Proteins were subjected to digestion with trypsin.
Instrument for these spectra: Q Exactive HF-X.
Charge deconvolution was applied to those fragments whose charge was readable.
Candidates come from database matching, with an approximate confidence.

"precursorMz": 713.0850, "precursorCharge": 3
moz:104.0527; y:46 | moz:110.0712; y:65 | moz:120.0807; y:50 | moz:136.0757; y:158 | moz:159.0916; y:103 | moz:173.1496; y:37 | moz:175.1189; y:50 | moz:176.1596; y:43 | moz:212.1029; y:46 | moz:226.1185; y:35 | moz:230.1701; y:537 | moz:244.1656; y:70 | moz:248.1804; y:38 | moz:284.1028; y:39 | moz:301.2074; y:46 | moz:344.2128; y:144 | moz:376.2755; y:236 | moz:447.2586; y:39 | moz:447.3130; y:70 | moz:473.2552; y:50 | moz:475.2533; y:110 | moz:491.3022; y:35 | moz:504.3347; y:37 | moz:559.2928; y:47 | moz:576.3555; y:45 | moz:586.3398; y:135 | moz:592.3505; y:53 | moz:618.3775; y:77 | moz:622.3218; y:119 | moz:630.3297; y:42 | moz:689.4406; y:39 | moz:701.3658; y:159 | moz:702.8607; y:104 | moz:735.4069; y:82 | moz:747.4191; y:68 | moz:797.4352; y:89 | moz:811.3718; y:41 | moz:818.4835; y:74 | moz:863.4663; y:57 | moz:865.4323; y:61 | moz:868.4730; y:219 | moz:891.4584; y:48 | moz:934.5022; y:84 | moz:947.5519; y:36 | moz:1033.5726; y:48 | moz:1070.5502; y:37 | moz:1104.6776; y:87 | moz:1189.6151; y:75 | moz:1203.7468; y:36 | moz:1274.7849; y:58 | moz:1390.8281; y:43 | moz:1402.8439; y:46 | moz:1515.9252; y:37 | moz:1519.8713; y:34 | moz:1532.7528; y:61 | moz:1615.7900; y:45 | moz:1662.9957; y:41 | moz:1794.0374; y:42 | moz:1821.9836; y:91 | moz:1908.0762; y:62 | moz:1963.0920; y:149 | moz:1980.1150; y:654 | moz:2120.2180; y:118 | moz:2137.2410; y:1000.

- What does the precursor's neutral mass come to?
  Neutral mass: 2136.233 Da; formula: (m/z − 1.00728) × 3.

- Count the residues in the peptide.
  It has 12 residues.

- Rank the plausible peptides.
  (+229.16)-NMFLQAVK(+229.16)ENQK(+229.16)
Confidence: firm, 99%
Other candidates: none close

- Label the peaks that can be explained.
  376.2755 -> y1 | 504.3347 -> y2 | 618.3775 -> y3 | 747.4191 -> y4 | 1104.6776 -> y5 | 1203.7468 -> y6 | 1274.7849 -> y7 | 1402.8439 -> y8 | 1515.9252 -> y9 | 1662.9957 -> y10 | 1794.0374 -> y11 | 344.2128 -> b1 | 475.2533 -> b2 | 622.3218 -> b3 | 735.4069 -> b4 | 863.4663 -> b5 | 934.5022 -> b6 | 1033.5726 -> b7 | 1390.8281 -> b8 | 1519.8713 -> b9 | 447.2586 -> a2 | 2137.2410 -> parent | 104.0527 -> M immonium | 120.0807 -> F immonium | 230.1701 -> tag ion

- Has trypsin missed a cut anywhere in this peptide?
  1 found, after K8.